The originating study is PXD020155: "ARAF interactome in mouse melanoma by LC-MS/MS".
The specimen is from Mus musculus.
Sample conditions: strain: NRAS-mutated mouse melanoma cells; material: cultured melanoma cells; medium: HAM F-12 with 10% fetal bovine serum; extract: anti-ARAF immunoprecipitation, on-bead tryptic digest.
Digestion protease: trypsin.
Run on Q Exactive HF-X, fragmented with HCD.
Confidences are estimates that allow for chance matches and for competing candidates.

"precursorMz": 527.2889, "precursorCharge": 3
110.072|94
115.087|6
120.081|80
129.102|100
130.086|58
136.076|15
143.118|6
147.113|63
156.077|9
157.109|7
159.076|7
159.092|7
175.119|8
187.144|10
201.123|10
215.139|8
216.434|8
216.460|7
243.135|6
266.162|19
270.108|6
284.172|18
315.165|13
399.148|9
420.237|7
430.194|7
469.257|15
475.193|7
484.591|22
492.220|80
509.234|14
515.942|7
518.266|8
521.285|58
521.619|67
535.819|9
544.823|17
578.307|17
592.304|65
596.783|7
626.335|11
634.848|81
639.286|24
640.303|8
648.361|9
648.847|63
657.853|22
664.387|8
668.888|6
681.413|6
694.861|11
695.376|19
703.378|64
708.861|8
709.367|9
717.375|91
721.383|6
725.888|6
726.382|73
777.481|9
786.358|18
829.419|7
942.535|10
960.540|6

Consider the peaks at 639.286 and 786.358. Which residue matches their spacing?
The residue mass of phenylalanine (F) is 147.068, which matches the gap of 147.072.

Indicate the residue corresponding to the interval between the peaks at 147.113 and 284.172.
A gap of 137.059 fits histidine (H), residue mass 137.059.

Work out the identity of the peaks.
110.072	H immonium
120.081	F immonium
129.102	y1-H2O
130.086	y1-NH3
136.076	Y immonium
147.113	y1
266.162	y2-H2O
284.172	y2
475.193	b4-NH3
492.220	b4
521.285	precursor-H2O 3+
521.619	precursor-H2O 3+ isotope
544.823	y8 2+
592.304	b9 2+
639.286	b5
648.847	b10 2+
664.387	y5-NH3
681.413	y5
703.378	y11-H2O 2+
708.861	b11-NH3 2+
709.367	b11-NH3 2+ isotope
717.375	b11 2+
786.358	b6

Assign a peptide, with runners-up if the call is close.
1. RYGDFFIRQIHK [firm]

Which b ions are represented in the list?
b4, b5, b6, b9, b10 and b11.

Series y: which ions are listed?
y1, y2, y5 and y8.